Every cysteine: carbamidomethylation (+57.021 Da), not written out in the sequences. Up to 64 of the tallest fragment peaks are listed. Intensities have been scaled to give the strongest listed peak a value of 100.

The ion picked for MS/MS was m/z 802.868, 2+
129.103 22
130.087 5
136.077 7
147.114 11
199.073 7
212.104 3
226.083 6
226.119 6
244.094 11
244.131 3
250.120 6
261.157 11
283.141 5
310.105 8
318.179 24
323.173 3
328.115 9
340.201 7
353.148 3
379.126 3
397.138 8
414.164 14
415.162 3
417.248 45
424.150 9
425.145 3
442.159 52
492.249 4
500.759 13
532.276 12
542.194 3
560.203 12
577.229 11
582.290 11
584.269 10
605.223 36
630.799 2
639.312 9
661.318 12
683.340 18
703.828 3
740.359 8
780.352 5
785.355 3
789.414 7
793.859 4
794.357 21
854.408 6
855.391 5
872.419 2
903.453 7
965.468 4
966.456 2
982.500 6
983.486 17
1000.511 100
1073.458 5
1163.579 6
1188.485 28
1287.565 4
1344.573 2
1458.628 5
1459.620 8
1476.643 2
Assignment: (-17.03)-QSENYPNKEDVGNK (confidence 99%)
PTMs: cyclisation to pyroglutamate on the N-terminus | Residues whose order the peaks leave open: Q1-S2
Matched peaks: 129.103 (y1-H2O), 130.087 (y1-NH3), 136.077 (imm(Y)), 147.114 (y1), 199.073 (b2), 212.104 (internal PN), 226.083 (internal EN-H2O), 244.094 (internal EN), 244.131 (y2-NH3), 261.157 (y2), 310.105 (b3-H2O), 318.179 (y3), 328.115 (b3), 340.201 (internal PNK), 414.164 (a4), 417.248 (y4), 424.150 (b4-H2O), 442.159 (b4), 492.249 (y9-NH3 2+), 500.759 (y9 2+), 532.276 (y5), 577.229 (a5), 582.290 (y10 2+), 584.269 (internal PNKED), 605.223 (b5), 630.799 (y11-NH3 2+), 639.312 (y11 2+), 661.318 (y6), 683.340 (internal PNKEDV), 703.828 (y12 2+), 789.414 (y7), 793.859 (p-H2O 2+), 794.357 (p-NH3 2+), 903.453 (y8), 982.500 (y9-H2O), 983.486 (y9-NH3), 1000.511 (y9), 1073.458 (b9), 1163.579 (y10), 1188.485 (b10), 1287.565 (b11), 1344.573 (b12), 1458.628 (b13), 1459.620 (b13 isotope)

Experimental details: Taxonomy: Homo sapiens. Digested with trypsin. The data were collected using HCD fragmentation.